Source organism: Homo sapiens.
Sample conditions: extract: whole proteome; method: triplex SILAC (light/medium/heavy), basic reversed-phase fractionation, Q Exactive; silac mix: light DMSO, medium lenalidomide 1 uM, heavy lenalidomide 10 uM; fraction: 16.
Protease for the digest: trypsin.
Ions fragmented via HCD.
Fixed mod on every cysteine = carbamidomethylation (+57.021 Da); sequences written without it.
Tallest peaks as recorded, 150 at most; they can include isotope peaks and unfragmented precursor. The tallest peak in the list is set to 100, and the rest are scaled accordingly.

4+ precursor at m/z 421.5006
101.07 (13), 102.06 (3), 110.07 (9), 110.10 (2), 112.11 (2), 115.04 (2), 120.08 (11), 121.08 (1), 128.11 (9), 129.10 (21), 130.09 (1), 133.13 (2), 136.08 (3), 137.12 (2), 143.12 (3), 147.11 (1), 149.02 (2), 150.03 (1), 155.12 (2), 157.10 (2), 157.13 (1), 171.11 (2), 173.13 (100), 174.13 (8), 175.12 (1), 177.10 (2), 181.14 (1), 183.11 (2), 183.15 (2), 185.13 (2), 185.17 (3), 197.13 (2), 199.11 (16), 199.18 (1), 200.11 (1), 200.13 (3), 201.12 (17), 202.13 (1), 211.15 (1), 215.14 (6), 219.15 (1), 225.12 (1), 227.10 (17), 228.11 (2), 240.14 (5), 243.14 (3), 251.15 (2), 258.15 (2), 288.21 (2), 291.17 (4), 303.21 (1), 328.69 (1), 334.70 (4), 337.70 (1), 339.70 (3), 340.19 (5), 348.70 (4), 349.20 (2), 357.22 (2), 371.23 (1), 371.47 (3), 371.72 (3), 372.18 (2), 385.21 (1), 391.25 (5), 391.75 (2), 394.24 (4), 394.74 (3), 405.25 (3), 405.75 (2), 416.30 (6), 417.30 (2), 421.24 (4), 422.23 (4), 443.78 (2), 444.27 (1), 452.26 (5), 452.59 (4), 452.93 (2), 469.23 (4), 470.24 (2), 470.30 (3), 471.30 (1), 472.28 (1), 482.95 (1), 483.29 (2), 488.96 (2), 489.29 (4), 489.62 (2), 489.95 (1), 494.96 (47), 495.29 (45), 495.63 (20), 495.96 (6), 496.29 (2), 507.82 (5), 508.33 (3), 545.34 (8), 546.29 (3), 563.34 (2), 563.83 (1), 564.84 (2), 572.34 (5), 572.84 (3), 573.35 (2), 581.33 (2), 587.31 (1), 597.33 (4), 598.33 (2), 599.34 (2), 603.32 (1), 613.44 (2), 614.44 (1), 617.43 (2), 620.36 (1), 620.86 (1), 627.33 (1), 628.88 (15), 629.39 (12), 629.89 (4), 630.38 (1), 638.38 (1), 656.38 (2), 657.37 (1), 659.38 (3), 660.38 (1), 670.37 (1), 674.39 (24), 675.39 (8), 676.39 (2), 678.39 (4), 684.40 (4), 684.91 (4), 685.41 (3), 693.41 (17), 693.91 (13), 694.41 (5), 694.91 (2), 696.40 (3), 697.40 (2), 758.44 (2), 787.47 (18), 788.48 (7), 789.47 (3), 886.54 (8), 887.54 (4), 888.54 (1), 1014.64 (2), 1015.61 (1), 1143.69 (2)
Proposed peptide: TVPEIEKVIEELRK, probability 99%
Elemental formula: C75H131N19O24 | Calculated mass: 1681.9614 Da | Intensity explained: 75% | Bonds covered: 12 of 13 | Protein match: General transcription and DNA repair factor IIH helicase subunit XPD (ERCC2, P18074) | Measured neutral mass: 1681.973 Da
Fragment matches: a2 at 173.13, y12 3+ at 494.96, y12 3+ iso1 at 495.29, y5 at 674.39, y1-H2O at 129.10, y12 3+ iso2 at 495.63, y6 at 787.47, internal PE at 227.10, y11 2+ at 693.41, b2 at 201.12, internal PE-CO at 199.11, y10 2+ at 628.88, y11 2+ iso1 at 693.91, y10 2+ iso1 at 629.39, y4 at 545.34, y7 at 886.54, a2 iso1 at 174.13, y5 iso1 at 675.39, y6 iso1 at 788.48, internal EI-CO at 215.14, y12 3+ iso3 at 495.96, y3 at 416.30, y11 2+ iso2 at 694.41, internal EK-H2O at 240.14, internal PEI at 340.19, y8 2+ at 507.82, y9 2+ at 572.34, y6 2+ at 394.24, y7 iso1 at 887.54, internal PEIEK at 597.33, y11-H2O 2+ at 684.40, internal PEIE at 469.23, y10 2+ iso2 at 629.89, y11-H2O 2+ iso1 at 684.91, y12 4+ at 371.47, internal PEIEKV at 696.40, internal IEKV at 470.30, y9 2+ iso1 at 572.84, E immonium at 102.06, internal EI at 243.14, y8 2+ iso1 at 508.33, y12 4+ iso1 at 371.72, y6 iso2 at 789.47, y6 2+ iso1 at 394.74, y11-H2O 2+ iso2 at 685.41, y8 at 1014.64, y11 2+ iso3 at 694.91, internal EK at 258.15, internal PE iso1 at 228.11, y7 2+ at 443.78, y5 iso2 at 676.39, y5-H2O at 656.38, internal PEIEK iso1 at 598.33, internal PEIE iso1 at 470.24, y9-H2O 2+ at 563.34, internal EKV at 357.22, y3 iso1 at 417.30, internal PEIEKV iso1 at 697.40, y9 2+ iso2 at 573.35, internal VP at 197.13, y9 at 1143.69, internal EIE at 372.18, b2-H2O at 183.11, internal PE-CO iso1 at 200.11, internal IEK at 371.23, y9-H2O 2+ iso1 at 563.83, b2 iso1 at 202.13, y7 iso2 at 888.54, y1 at 147.11, y2 at 303.21, y5-H2O 2+ at 328.69, y5 2+ at 337.70, y1-NH3 at 130.09, internal IEKV iso1 at 471.30, internal EI-H2O at 225.12, y7 2+ iso1 at 444.27